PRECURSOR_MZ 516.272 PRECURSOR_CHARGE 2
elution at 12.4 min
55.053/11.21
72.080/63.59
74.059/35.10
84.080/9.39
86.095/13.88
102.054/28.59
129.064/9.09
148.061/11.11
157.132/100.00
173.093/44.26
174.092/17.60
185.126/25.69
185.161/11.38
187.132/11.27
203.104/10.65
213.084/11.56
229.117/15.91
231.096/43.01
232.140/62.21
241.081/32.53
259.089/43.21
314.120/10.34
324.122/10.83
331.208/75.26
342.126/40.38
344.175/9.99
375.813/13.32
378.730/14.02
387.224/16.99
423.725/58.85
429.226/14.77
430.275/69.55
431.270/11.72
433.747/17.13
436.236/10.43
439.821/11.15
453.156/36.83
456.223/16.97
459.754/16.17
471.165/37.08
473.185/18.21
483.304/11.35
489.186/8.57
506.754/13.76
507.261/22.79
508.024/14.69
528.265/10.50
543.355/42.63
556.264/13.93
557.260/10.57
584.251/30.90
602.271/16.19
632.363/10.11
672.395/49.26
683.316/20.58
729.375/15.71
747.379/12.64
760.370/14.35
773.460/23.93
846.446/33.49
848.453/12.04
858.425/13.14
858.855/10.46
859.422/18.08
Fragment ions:
232.140	y2
331.208	y3
430.275	y4
543.355	y5
672.395	y6
773.460	y7
387.224	y7++
259.089	b2
489.186	b4
602.271	b5
241.081	b2-H2O
342.126	b3-H2O
471.165	b4-H2O
584.251	b5-H2O
683.316	b6-H2O
102.054	a1
231.096	a2
507.261	p-H2O++
72.080	immonium V
74.059	immonium T
86.095	immonium L/I
Proposed peptide: EETEIVVGR
P(correct): 99%
Calculated mass: 1030.5295 Da
Intensity explained: 50%
Bond coverage: 6 of 8
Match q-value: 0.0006
Neutral mass: 1030.529 Da

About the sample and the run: The peptides result from digestion with trypsin. MS2 fragmentation method: CID.